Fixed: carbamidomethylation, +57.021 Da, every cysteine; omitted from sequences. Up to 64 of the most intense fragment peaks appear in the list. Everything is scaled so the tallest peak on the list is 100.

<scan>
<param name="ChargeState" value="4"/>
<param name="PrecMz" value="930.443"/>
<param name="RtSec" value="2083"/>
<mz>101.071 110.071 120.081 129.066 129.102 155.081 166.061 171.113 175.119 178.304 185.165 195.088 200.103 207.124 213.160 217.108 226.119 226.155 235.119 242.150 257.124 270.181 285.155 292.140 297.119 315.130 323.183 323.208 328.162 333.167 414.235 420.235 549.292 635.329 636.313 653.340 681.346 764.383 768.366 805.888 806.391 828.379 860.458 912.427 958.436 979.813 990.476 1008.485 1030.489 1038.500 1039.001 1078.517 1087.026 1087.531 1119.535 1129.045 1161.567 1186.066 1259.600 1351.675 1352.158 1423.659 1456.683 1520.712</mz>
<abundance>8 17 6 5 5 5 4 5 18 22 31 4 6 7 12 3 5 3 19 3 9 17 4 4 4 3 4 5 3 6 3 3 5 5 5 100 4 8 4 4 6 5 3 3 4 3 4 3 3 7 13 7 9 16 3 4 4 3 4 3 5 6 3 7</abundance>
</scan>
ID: VLGAQADPHGKFNM[Oxidation]PPGVM[Oxidation]EHFETATRDPSFFR
Posterior probability: 55%
Explained peaks: 653.340 -> y5 | 185.165 -> a2 | 235.119 -> internal PH | 175.119 -> y1 | 110.071 -> imm(H) | 270.181 -> b3 | 213.160 -> b2 | 257.124 -> internal GAQ | 101.071 -> imm(Q) | 207.124 -> internal PH-CO | 200.103 -> internal AQ | 806.391 -> y13++ isotope | 120.081 -> imm(F) | 171.113 -> internal LG | 129.066 -> internal GA | 635.329 -> y5-H2O | 155.081 -> internal PG | 636.313 -> y5-NH3 | 323.208 -> b4-H2O | 990.476 -> b19++ | 195.088 -> internal HG | 323.183 -> internal HGK | 805.888 -> y13++ | 681.346 -> internal PHGKFN | 292.140 -> internal PHG | 768.366 -> y6 | 315.130 -> internal QAD | 242.150 -> internal LGA | 328.162 -> internal GAQA | 1008.485 -> y8-NH3 | 420.235 -> internal PHGK | 1456.683 -> y12-NH3

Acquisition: Taxon: Scylla paramamosain. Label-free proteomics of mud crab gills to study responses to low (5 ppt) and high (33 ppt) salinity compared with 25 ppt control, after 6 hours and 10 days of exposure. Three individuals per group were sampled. Protease: trypsin. Instrument: Orbitrap Fusion Lumos; fragmentation: HCD.